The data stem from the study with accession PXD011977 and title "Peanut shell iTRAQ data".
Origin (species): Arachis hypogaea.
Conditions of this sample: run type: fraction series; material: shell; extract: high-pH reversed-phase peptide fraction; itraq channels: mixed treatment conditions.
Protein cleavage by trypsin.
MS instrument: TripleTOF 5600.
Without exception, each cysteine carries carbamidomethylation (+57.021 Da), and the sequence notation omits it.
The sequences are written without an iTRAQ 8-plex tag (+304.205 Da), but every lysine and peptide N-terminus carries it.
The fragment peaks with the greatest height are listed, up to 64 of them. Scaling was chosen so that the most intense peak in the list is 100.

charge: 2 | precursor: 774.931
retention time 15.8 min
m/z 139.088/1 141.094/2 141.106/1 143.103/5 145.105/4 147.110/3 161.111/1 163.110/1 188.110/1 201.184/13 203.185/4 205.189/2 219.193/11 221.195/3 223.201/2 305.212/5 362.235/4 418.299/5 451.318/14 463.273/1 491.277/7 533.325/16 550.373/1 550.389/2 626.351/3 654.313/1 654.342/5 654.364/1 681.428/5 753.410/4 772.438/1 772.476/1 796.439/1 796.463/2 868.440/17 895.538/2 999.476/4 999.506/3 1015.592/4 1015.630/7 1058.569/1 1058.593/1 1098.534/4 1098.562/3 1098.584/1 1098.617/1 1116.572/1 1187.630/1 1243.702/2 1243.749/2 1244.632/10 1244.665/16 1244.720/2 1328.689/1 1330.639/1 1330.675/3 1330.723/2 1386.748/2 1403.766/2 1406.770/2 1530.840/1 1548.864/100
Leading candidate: GEYVDMVK
Confidence in the match: secure, 99%
Formula: C55[13C]14H113N15[15N]2O20S | Explained intensity: 54% | Precursor neutral mass: 1547.847 Da | Residues the ladder does not order: none
Fragment ions:
m/z 139.088/1(unassigned) 141.094/2(unassigned) 141.106/1(unassigned) 143.103/5(unassigned) 145.105/4(unassigned) 147.110/3(unassigned) 161.111/1(unassigned) 163.110/1(unassigned) 188.110/1(unassigned) 201.184/13(unassigned) 203.185/4(unassigned) 205.189/2(unassigned) 219.193/11(unassigned) 221.195/3(unassigned) 223.201/2(unassigned) 305.212/5(tag ion) 362.235/4(b1) 418.299/5(unassigned) 451.318/14(y1) 463.273/1(unassigned) 491.277/7(b2) 533.325/16(unassigned) 550.373/1(unassigned) 550.389/2(y2) 626.351/3(a3) 654.313/1(unassigned) 654.342/5(b3) 654.364/1(unassigned) 681.428/5(y3) 753.410/4(b4) 772.438/1(unassigned) 772.476/1(unassigned) 796.439/1(unassigned) 796.463/2(y4) 868.440/17(b5) 895.538/2(unassigned) 999.476/4(b6) 999.506/3(unassigned) 1015.592/4(unassigned) 1015.630/7(unassigned) 1058.569/1(unassigned) 1058.593/1(y6) 1098.534/4(b7) 1098.562/3(unassigned) 1098.584/1(unassigned) 1098.617/1(unassigned) 1116.572/1(unassigned) 1187.630/1(y7) 1243.702/2(unassigned) 1243.749/2(unassigned) 1244.632/10(unassigned) 1244.665/16(unassigned) 1244.720/2(unassigned) 1328.689/1(unassigned) 1330.639/1(unassigned) 1330.675/3(unassigned) 1330.723/2(unassigned) 1386.748/2(unassigned) 1403.766/2(unassigned) 1406.770/2(unassigned) 1530.840/1(unassigned) 1548.864/100(prec)